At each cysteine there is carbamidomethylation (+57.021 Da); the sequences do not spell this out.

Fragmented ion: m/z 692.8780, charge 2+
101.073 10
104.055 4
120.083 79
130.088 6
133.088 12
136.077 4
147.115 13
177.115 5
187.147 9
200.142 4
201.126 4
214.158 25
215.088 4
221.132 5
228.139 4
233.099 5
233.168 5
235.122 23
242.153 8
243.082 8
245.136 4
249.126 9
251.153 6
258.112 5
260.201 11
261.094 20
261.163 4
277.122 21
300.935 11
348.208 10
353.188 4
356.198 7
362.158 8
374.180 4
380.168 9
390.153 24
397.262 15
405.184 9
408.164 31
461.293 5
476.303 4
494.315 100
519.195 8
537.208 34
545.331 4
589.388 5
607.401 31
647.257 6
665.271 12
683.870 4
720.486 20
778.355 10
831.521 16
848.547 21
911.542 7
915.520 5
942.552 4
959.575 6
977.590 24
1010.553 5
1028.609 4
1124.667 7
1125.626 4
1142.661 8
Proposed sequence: [Formyl]-MTFEQILPHLK - 90%
Modified residues: formylation on the N-terminus
Chemical formula: C64H101N15O17S
Error: +14.0 ppm
Backbone bonds with an ion: 9 of 10
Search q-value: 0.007
Species: Carnobacterium divergens
Measured neutral mass: 1383.741 Da
Marked peaks:
mz,ion
147.115,y1
260.201,y2
397.262,y3
494.315,y4
607.401,y5
720.486,y6
848.547,y7
977.590,y8
1124.667,y9
261.094,b2
408.164,b3
537.208,b4
665.271,b5
778.355,b6
130.088,y1-NH3
476.303,y4-H2O
831.521,y7-NH3
959.575,y8-H2O
243.082,b2-H2O
390.153,b3-H2O
519.195,b4-H2O
647.257,b5-H2O
233.099,a2
380.168,a3
683.870,prec-H2O²⁺
214.158,int(QI-CO)
221.132,int(TF-CO)
235.122,int(PH)
242.153,int(QI)
249.126,int(TF)
251.153,int(HL)
258.112,int(EQ)
277.122,int(FE)
348.208,int(LPH)
405.184,int(FEQ)
461.293,int(ILPH)
101.073,imm. Q
104.055,imm. M
120.083,imm. F

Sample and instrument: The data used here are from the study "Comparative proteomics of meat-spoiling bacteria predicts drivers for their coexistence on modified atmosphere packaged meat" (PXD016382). Sample details: material: bacterial cells; medium: meat simulation medium; time: exponential growth phase. Cleaved with trypsin. MS instrument: Q Exactive HF-X | fragmentation: HCD.